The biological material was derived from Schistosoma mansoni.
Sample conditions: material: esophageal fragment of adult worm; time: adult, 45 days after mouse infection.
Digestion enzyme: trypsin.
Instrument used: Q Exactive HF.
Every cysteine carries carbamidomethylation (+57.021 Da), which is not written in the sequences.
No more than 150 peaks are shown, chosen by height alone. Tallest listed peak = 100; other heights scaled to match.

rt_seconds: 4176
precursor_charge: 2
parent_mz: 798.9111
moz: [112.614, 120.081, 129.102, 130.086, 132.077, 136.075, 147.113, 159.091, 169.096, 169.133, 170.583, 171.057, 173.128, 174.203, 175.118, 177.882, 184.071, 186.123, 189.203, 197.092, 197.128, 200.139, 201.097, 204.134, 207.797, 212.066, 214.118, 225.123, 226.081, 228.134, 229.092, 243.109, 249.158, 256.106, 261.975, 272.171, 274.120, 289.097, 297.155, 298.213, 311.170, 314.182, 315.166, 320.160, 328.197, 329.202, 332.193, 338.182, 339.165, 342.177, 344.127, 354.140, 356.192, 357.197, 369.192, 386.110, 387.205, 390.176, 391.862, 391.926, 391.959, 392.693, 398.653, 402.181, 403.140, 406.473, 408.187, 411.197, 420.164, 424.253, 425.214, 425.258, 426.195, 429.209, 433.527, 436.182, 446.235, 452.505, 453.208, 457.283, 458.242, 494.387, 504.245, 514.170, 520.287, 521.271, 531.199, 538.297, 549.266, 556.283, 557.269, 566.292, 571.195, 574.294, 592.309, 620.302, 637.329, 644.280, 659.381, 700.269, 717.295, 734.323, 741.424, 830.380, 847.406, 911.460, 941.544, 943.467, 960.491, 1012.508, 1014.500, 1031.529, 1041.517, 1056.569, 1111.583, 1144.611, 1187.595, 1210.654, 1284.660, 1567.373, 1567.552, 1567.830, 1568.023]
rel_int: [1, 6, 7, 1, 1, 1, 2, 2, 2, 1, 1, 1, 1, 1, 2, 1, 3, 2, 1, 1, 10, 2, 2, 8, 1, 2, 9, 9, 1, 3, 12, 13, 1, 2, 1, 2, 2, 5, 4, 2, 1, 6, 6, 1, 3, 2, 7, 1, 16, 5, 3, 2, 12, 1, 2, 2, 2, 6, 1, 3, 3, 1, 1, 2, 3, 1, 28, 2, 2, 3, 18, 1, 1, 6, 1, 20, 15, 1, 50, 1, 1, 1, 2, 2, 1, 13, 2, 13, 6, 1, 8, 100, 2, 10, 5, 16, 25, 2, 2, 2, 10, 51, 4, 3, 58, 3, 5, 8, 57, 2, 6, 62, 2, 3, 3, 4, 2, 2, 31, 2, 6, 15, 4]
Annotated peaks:
129.10 → y1-H2O
130.09 → y1-NH3
147.11 → y1
186.12 → y2-H2O
197.13 → a2
200.14 → LN-CO internal
201.10 → NN-CO internal
204.13 → y2
225.12 → b2
228.13 → LN internal
229.09 → NN internal
243.11 → QN internal
274.12 → LC internal
289.10 → CQ internal
298.21 → LAL internal
311.17 → a3
314.18 → y3-H2O
315.17 → y3-NH3
332.19 → y3
339.17 → b3
342.18 → LNN internal
387.21 → LLC internal
402.18 → LCQ internal
403.14 → CQN internal
425.21 → a4
429.21 → y4-NH3
436.18 → b4-NH3
446.24 → y4
453.21 → b4
458.24 → ALLC internal
531.20 → CQNQ internal
538.30 → a5
549.27 → b5-NH3
557.27 → y5-NH3
566.29 → b5
574.29 → y5
620.30 → b6-NH3
637.33 → b6
717.30 → y6-NH3
734.32 → y6
830.38 → y7-NH3
847.41 → y7
943.47 → y8-NH3
960.49 → y8
1014.50 → y9-NH3
1031.53 → y9
1144.61 → y10
Assignment: (pyro)-QLNNLALLCQNQGK - 0.99
Modifications: cyclisation to pyroglutamate on the N-terminus | Calculated monoisotopic mass: 1595.8090 Da | Mass error: -0.8 ppm | Intensity explained: 73% | Cleavages seen: 12 of 13 | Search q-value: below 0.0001 | Measured neutral mass: 1595.808 Da | Order taken from the database: Q1-L2